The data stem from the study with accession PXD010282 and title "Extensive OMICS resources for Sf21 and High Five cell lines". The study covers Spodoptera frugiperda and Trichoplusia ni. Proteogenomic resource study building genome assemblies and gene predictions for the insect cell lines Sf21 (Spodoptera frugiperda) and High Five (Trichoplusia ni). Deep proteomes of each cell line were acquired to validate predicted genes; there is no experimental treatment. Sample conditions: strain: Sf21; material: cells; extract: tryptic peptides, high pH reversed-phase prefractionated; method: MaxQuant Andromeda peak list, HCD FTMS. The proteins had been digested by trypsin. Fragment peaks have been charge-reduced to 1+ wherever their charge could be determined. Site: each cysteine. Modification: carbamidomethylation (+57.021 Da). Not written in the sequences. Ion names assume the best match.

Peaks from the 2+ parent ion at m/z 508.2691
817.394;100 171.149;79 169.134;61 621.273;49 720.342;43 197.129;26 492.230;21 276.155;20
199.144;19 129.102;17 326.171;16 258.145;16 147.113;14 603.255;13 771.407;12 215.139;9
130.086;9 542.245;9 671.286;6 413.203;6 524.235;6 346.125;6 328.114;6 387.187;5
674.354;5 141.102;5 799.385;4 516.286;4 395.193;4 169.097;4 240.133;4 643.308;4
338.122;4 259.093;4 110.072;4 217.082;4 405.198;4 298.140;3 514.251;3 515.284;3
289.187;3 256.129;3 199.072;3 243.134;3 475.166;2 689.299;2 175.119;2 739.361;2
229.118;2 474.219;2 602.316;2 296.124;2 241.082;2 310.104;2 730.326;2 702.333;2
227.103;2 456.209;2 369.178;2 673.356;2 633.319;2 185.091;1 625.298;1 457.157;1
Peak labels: 129.102 = y(1)-H2O, 130.086 = y(1)-NH3, 147.113 = y(1), 169.134 = VP-CO internal, 171.149 = a(2), 197.129 = VP internal, 199.072 = ES-H2O internal, 199.144 = b(2), 217.082 = ES internal, 229.118 = VE internal, 241.082 = EE-H2O internal, 258.145 = y(2)-H2O, 259.093 = EE internal, 276.155 = y(2), 326.171 = PVE internal, 328.114 = ESE-H2O internal, 346.125 = ESE internal, 387.187 = y(3)-H2O, 405.198 = y(3), 413.203 = PVES internal, 474.219 = y(4)-H2O, 475.166 = ESEE internal, 492.230 = y(4), 542.245 = PVESE internal, 621.273 = y(5), 671.286 = PVESEE internal, 702.333 = y(6)-H2O, 720.342 = y(6), 799.385 = y(7)-H2O, 817.394 = y(7)
Assignment: VVPVESEEK
Reliability: very high
Mods: none; Formula: C44H74N10O17; Monoisotopic mass: 1014.5233 Da; Share of listed intensity explained: 82%; Cleavages seen: 7 of 8; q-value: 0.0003; Neutral mass: 1014.524 Da; Order taken from the database: none